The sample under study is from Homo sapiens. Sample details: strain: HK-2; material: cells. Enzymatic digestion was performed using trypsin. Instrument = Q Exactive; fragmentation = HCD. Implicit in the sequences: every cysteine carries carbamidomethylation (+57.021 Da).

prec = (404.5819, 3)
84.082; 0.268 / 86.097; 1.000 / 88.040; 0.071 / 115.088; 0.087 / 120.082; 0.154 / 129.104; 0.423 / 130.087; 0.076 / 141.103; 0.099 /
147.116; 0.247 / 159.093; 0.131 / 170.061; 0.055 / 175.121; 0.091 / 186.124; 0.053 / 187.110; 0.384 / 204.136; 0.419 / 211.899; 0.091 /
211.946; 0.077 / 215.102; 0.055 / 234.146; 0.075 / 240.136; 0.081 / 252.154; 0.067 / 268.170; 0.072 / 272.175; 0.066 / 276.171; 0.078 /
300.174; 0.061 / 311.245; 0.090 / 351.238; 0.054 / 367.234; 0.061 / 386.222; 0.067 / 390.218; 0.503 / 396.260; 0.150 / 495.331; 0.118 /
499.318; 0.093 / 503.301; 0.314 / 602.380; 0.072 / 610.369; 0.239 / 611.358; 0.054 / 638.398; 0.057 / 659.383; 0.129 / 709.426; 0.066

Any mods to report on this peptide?
No, none.

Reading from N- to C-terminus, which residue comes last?
K, lysine.

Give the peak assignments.
m/z 147.116: y1 +K
m/z 204.136: y2 +G
m/z 390.218: y3 +W
m/z 503.301: y4 +I
m/z 252.154: y4(2+)
m/z 602.380: y5 +V
m/z 659.383: y6 +G
m/z 499.318: y9(2+) +KPL
m/z 215.102: b2 +DV
m/z 610.369: b6
m/z 709.426: b7 +V
m/z 129.104: y1-H2O
m/z 130.087: y1-NH3
m/z 186.124: y2-H2O
m/z 268.170: b5-H2O(2+)
m/z 88.040: a1
m/z 187.110: a2
m/z 272.175: IW-CO internal
m/z 300.174: IW internal
m/z 367.234: PLGV internal
m/z 84.082: imm K-NH3
m/z 86.097: imm L/I
m/z 159.093: imm W

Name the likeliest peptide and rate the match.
{"DVKPLGVIWGK": 0.99}

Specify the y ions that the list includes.
y1, y2, y3, y4, y5, y6 and y9.

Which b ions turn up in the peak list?
b2, b6 and b7.

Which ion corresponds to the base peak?
The signal at m/z 86.097 is annotated imm L/I: the immonium ion of leucine or isoleucine.